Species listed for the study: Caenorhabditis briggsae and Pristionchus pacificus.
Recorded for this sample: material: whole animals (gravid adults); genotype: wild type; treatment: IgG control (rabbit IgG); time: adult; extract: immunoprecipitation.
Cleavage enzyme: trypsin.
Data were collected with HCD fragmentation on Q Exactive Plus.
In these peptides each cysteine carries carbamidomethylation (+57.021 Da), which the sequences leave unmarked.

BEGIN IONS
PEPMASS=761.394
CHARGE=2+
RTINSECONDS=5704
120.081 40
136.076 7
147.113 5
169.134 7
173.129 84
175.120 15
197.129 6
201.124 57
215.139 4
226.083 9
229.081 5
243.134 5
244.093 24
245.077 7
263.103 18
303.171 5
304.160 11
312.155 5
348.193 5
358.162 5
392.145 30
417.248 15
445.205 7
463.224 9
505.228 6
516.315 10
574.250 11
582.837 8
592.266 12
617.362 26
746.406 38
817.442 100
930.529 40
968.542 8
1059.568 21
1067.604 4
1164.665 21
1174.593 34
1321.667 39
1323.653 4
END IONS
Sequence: SIFDEIAETVIER (confidence 99%)
Mods: none; Formula: C67H108N16O24; From protein: Cytochrome P450 (WBGene00275927, A0A2A6BB63); Residues whose order the peaks leave open: S1-I2
Fragment assignments: imm(F) at 120.081 | a2 at 173.129 | y1 at 175.120 | b2 at 201.124 | internal-EI-CO at 215.139 | internal-EI at 243.134 | internal-DE at 245.077 | internal-FD at 263.103 | y2 at 304.160 | b3 at 348.193 | internal-DEI at 358.162 | internal-FDE at 392.145 | y3 at 417.248 | b4-H2O at 445.205 | b4 at 463.224 | internal-IFDE at 505.228 | y4 at 516.315 | b5-H2O at 574.250 | b5 at 592.266 | y5 at 617.362 | y6 at 746.406 | y7 at 817.442 | y8 at 930.529 | y9 at 1059.568 | y10 at 1174.593 | y11 at 1321.667